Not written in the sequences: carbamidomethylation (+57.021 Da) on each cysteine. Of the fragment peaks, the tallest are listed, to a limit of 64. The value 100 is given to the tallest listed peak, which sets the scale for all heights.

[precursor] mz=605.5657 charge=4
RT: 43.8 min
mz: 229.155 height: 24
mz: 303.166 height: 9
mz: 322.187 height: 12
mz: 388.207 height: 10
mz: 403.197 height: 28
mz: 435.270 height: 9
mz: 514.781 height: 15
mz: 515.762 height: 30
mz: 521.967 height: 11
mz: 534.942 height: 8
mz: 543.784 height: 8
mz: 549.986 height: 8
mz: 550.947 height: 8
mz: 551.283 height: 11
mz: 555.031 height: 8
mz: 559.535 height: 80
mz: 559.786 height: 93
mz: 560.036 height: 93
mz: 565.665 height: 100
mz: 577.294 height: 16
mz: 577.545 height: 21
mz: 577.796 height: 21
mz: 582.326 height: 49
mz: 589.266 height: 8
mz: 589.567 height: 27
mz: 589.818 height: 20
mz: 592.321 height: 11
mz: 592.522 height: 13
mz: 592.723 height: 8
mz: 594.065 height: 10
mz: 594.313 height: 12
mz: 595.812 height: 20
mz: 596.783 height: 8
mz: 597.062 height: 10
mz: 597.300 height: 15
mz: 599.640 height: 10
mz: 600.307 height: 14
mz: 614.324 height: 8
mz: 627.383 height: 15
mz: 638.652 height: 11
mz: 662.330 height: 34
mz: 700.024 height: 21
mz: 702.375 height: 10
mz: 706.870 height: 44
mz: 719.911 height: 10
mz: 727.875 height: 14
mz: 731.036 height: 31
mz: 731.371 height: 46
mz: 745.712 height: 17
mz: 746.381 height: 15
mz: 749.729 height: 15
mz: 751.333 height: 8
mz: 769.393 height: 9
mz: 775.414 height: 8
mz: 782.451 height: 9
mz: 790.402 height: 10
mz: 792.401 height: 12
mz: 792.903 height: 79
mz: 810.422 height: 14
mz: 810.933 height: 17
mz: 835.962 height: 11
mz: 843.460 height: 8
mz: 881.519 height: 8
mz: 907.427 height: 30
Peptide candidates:
1. IAHLADSGSLDM[Oxidation]IKEAQTRHPL | highly likely
Mods: oxidation on M12; Formula: C103H171N31O34S; Explained intensity: 45%; Bond coverage: 8 of 21; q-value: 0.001; Source protein: allantoinase (CHLRE_13g592050v5, A8IWA3)
Fragment ions:
mz: 229.155 height: 24 id: y2
mz: 303.166 height: 9 id: none
mz: 322.187 height: 12 id: b3
mz: 388.207 height: 10 id: none
mz: 403.197 height: 28 id: none
mz: 435.270 height: 9 id: b4
mz: 514.781 height: 15 id: none
mz: 515.762 height: 30 id: none
mz: 521.967 height: 11 id: none
mz: 534.942 height: 8 id: none
mz: 543.784 height: 8 id: none
mz: 549.986 height: 8 id: none
mz: 550.947 height: 8 id: none
mz: 551.283 height: 11 id: none
mz: 555.031 height: 8 id: none
mz: 559.535 height: 80 id: y20^4
mz: 559.786 height: 93 id: y20^4 M+1
mz: 560.036 height: 93 id: y20^4 M+2
mz: 565.665 height: 100 id: none
mz: 577.294 height: 16 id: y21^4
mz: 577.545 height: 21 id: y21^4 M+1
mz: 577.796 height: 21 id: y21^4 M+2
mz: 582.326 height: 49 id: none
mz: 589.266 height: 8 id: none
mz: 589.567 height: 27 id: precursor-CH4SO^4
mz: 589.818 height: 20 id: precursor-CH4SO^4 M+1
mz: 592.321 height: 11 id: none
mz: 592.522 height: 13 id: none
mz: 592.723 height: 8 id: none
mz: 594.065 height: 10 id: none
mz: 594.313 height: 12 id: none
mz: 595.812 height: 20 id: none
mz: 596.783 height: 8 id: none
mz: 597.062 height: 10 id: none
mz: 597.300 height: 15 id: none
mz: 599.640 height: 10 id: none
mz: 600.307 height: 14 id: y16^3
mz: 614.324 height: 8 id: none
mz: 627.383 height: 15 id: none
mz: 638.652 height: 11 id: y17^3
mz: 662.330 height: 34 id: y18^3
mz: 700.024 height: 21 id: y19^3
mz: 702.375 height: 10 id: none
mz: 706.870 height: 44 id: none
mz: 719.911 height: 10 id: none
mz: 727.875 height: 14 id: y12^2
mz: 731.036 height: 31 id: b20^3
mz: 731.371 height: 46 id: b20^3 M+1
mz: 745.712 height: 17 id: y20^3
mz: 746.381 height: 15 id: none
mz: 749.729 height: 15 id: none
mz: 751.333 height: 8 id: none
mz: 769.393 height: 9 id: y21^3
mz: 775.414 height: 8 id: y13-H2O^2
mz: 782.451 height: 9 id: none
mz: 790.402 height: 10 id: none
mz: 792.401 height: 12 id: none
mz: 792.903 height: 79 id: none
mz: 810.422 height: 14 id: none
mz: 810.933 height: 17 id: none
mz: 835.962 height: 11 id: none
mz: 843.460 height: 8 id: none
mz: 881.519 height: 8 id: none
mz: 907.427 height: 30 id: none

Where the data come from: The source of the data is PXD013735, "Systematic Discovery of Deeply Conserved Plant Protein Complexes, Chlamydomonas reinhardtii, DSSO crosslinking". This one is from Chlamydomonas reinhardtii. Enzyme used for proteolysis: chymotrypsin. Acquired on Orbitrap Fusion Lumos with CID.